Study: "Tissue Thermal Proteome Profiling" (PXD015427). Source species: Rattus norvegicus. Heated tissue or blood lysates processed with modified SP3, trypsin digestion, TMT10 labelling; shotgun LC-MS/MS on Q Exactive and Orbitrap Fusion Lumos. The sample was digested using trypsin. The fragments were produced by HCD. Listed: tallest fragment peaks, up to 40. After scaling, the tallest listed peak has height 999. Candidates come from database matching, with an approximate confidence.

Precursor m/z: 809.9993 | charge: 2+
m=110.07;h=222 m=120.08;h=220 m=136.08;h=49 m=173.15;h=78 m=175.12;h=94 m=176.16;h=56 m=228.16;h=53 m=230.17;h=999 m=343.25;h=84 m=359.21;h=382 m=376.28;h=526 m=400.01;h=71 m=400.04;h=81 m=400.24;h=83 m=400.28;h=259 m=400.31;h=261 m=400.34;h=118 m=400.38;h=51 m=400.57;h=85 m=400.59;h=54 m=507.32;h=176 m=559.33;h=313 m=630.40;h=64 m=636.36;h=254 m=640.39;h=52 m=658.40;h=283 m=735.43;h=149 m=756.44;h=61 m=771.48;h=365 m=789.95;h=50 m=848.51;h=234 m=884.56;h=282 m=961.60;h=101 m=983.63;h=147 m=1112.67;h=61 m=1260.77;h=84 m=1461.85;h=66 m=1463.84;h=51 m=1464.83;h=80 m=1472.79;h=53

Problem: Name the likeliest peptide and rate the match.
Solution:
1. [TMT6plex]-ELSVLLVEMK[TMT6plex]	confident, 99%

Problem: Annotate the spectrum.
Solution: whole tag = 230.17, b1 = 359.21, y1 = 376.28, y2 = 507.32, b3 = 559.33, a4 = 630.40, y3 = 636.36, b4-H2O = 640.39, b4 = 658.40, y4 = 735.43, b5 = 771.48, y5 = 848.51, b6 = 884.56, y6 = 961.60, b7 = 983.63, b8 = 1112.67, y9 = 1260.77

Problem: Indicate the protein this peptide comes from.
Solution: Golgin B1 (Golgb1, G3V6A8), residues 559 to 568.

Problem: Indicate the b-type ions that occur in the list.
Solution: b1, b3, b4, b5, b6, b7 and b8.

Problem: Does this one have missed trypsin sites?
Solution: None.